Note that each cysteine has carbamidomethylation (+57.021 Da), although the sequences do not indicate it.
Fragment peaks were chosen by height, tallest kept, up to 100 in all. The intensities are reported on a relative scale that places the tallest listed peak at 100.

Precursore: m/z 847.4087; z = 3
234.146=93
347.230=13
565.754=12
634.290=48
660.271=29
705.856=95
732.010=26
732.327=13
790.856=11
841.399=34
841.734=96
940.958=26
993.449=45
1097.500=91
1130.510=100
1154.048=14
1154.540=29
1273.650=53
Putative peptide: MREQDYAVHHGQQVEQQEISK
ID confidence: 0.90
Modifications: none
Formula: C106H166N34O37S
Precursor mass error: +6.6 ppm
Backbone bonds with an ion: 7 of 20
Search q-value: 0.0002
Taxon: Pseudomonas putida
Fragment ions: 234.146: y(2), 347.230: y(3), 1273.650: y(11), 705.856: y(12)^2, 940.958: y(16)^2, 660.271: b(5), 993.449: b(8), 1130.510: b(9), 565.754: b(9)^2, 634.290: b(10)^2, 790.856: b(13)^2, 1097.500: b(18)^2, 1154.048: b(19)^2, 841.399: parent-H2O^3, 841.734: parent-NH3^3, 1154.540: b(19)^2 iso1

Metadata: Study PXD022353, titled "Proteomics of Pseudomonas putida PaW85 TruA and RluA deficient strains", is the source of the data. Organism of origin: Pseudomonas putida KT2440. Conditions of this sample: strain: PaW85 (KT2440 isogenic); material: whole cells; genotype: rluA deletion; medium: M9 glucose + casamino acids; time: mid-log phase. Proteins were digested with trypsin. Instrument | LTQ Orbitrap XL.